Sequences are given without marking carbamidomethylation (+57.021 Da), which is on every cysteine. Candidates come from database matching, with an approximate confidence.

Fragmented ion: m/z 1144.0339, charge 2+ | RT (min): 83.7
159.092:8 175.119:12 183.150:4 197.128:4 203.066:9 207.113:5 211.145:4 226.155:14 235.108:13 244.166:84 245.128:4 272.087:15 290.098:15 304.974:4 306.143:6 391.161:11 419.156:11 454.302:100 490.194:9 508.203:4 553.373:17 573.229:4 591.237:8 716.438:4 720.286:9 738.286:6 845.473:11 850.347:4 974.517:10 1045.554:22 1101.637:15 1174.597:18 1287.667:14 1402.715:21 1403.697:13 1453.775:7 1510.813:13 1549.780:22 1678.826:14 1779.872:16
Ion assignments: 244.17 -> y2 +PK; 454.30 -> y4 +PL; 553.37 -> y5 +V; 716.44 -> y6 +Y; 845.47 -> y7 +E; 974.52 -> y8 +E; 1045.55 -> y9 +A; 1174.60 -> y10 +E; 1287.67 -> y11 +L; 1402.72 -> y12 +D; 1549.78 -> y13 +F; 1678.83 -> y14 +E; 1779.87 -> y15 +T; 203.07 -> b2 +SD; 290.10 -> b3 +S; 508.20 -> b5 +FA; 738.29 -> b7 +TE; 226.16 -> y2-H2O; 272.09 -> b3-H2O; 419.16 -> b4-H2O; 490.19 -> b5-H2O; 591.24 -> b6-H2O; 720.29 -> b7-H2O; 183.15 -> PL-CO internal; 197.13 -> VP internal; 207.11 -> SF-CO internal; 211.15 -> PL internal; 235.11 -> SF internal; 306.14 -> SFA internal
Proposed peptide: SDSFATEFDLEAEEYVPLPK
P(correct): 99%
Chemical formula: C104H151N21O37
Calculated mass: 2286.0580 Da
Precursor error: -2.1 ppm
Matched intensity: 84%
Source protein: RuvB-like helicase (DPMN_117986, A0A9D4JLG3)
Stretches of unproven order: S1-D2, F4-A5, P17-L18, P19-K20

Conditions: organism=Dreissena polymorpha. The proteins had been digested by trypsin. MS instrument: Q Exactive.